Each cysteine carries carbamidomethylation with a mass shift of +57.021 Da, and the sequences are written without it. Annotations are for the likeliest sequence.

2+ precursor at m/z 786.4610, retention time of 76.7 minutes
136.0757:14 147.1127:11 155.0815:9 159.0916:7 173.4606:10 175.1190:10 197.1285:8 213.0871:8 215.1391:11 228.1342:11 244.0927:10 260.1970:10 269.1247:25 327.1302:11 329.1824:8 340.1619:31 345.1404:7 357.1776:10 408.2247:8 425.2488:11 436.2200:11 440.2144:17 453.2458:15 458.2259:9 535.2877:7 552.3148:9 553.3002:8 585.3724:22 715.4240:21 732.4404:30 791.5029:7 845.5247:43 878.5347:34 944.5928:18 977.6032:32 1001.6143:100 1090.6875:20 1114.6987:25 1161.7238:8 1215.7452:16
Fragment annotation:
m/z 175.1190: y1 +R
m/z 585.3724: y5
m/z 732.4404: y6 +F
m/z 845.5247: y7 +I
m/z 944.5928: y8 +V
m/z 1001.6143: y9 +G
m/z 1114.6987: y10 +I
m/z 1215.7452: y11 +T
m/z 228.1342: b3 +LGG
m/z 357.1776: b4 +E
m/z 458.2259: b5 +T
m/z 440.2144: b5-H2O
m/z 553.3002: b6-H2O
m/z 329.1824: a4
m/z 197.1285: TI-H2O internal
m/z 215.1391: TI internal
m/z 244.0927: GGE internal
m/z 345.1404: GGET internal
Shortlist:
  LGGETIGVIFPILSR (prob. 0.99)
Mass error: -0.5 ppm; Explained intensity: 53%; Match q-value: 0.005

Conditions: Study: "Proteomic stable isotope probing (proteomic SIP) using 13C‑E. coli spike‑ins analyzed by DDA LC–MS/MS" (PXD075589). Protease used: trypsin. Spectra from Orbitrap Fusion, fragmentation method HCD.